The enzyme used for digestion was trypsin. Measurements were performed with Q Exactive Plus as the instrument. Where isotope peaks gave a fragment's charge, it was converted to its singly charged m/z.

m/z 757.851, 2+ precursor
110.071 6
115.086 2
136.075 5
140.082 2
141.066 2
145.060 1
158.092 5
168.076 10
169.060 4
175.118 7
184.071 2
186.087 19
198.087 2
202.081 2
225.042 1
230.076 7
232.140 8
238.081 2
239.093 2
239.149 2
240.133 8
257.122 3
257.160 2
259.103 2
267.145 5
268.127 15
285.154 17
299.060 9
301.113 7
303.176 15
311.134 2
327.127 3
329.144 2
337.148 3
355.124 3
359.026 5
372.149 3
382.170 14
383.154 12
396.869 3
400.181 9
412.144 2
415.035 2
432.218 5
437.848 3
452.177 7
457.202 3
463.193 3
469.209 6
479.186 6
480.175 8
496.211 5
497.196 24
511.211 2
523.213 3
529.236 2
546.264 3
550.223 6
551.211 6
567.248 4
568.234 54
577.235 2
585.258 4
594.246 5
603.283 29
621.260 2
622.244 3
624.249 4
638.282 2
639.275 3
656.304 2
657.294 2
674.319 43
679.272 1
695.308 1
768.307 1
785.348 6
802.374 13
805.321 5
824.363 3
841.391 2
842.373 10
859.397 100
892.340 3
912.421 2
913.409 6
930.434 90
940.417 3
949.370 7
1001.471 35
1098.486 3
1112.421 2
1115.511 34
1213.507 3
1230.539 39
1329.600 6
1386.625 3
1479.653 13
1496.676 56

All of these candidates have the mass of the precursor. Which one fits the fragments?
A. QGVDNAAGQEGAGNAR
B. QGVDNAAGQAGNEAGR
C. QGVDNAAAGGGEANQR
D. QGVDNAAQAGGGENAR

Option: B; peptide: QGVDNAAGQAGNEAGR.

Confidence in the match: 99%
Annotation: [(859.397, "y9+"), (930.434, "y10+"), (568.234, "b6-NH3+"), (674.319, "y7+"), (1230.539, "y13+"), (1001.471, "y11+"), (1115.511, "y12+"), (603.283, "y6+"), (497.196, "b5-NH3+"), (186.087, "b2+"), (285.154, "b3+"), (303.176, "y3+"), (268.127, "b3-NH3+"), (382.170, "b4-H2O+"), (802.374, "y8+"), (383.154, "b4-NH3+"), (168.076, "b2-H2O+"), (842.373, "y9-NH3+"), (400.181, "b4+"), (232.140, "y2+"), (301.113, "int. DNA"), (175.118, "y1+"), (230.076, "int. DN"), (785.348, "y8-NH3+"), (1329.600, "y14+"), (913.409, "y10-NH3+"), (432.218, "y4+"), (158.092, "a2+"), (496.211, "b5-H2O+"), (267.145, "b3-H2O+"), (169.060, "b2-NH3+"), (585.258, "b6+"), (567.248, "b6-H2O+"), (1386.625, "y15+"), (372.149, "int. DNAA"), (639.275, "b7-NH3+"), (1213.507, "y13-NH3+"), (1098.486, "y12-NH3+"), (546.264, "y5+"), (257.122, "int. NAA"), (638.282, "b7-H2O+"), (329.144, "int. VDN"), (656.304, "b7+"), (657.294, "y7-NH3+"), (257.160, "a3+"), (529.236, "y5-NH3+"), (912.421, "b10+"), (202.081, "int. DN-CO"), (695.308, "b8-H2O+")]